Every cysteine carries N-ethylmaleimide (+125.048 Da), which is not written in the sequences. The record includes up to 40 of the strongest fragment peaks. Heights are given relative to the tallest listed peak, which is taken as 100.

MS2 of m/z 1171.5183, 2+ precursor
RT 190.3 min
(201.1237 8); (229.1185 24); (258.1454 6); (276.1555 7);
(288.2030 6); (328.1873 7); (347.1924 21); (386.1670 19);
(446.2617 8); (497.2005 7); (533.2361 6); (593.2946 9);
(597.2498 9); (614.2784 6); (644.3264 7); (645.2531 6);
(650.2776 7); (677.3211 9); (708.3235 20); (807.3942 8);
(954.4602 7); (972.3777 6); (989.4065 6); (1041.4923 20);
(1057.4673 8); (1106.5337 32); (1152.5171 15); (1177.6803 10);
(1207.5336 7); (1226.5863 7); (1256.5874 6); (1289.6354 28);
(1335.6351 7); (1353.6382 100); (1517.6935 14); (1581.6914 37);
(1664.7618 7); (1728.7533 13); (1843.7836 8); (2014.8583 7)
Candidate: VEVGNDFCPSQSFVDM[Oxidation]VAEK, probability 99%
PTMs: oxidation on M16
Error: -0.9 ppm
Explained intensity: 84%
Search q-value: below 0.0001
Measured neutral mass: 2341.022 Da
Order not fixed by the main ion series: V1-E2, G4-N5, S10-Q11, E19-K20
Peak assignments: 276.1555 y2; 347.1924 y3; 446.2617 y4; 593.2946 y5; 708.3235 y6; 807.3942 y7; 954.4602 y8; 1041.4923 y9; 1256.5874 y11; 1353.6382 y12; 677.3211 y12^2; 1581.6914 y13; 1728.7533 y14; 1843.7836 y15; 2014.8583 y17; 1057.4673 y18^2; 229.1185 b2; 328.1873 b3; 614.2784 b6; 989.4065 b8; 258.1454 y2-H2O; 644.3264 y6-CH4SO; 1152.5171 y10-NH3; 1289.6354 y12-CH4SO; 1335.6351 y12-H2O; 1517.6935 y13-CH4SO; 1664.7618 y14-CH4SO; 597.2498 b6-NH3; 972.3777 b8-NH3; 201.1237 a2; 386.1670 internal VGND

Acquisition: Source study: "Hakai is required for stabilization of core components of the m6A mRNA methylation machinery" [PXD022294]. Derived from Drosophila melanogaster. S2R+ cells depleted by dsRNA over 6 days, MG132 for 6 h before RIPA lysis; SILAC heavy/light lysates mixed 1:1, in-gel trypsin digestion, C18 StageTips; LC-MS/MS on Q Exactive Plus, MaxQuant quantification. Proteins were cut into peptides with trypsin. MS/MS on Q Exactive Plus, fragmentation by HCD.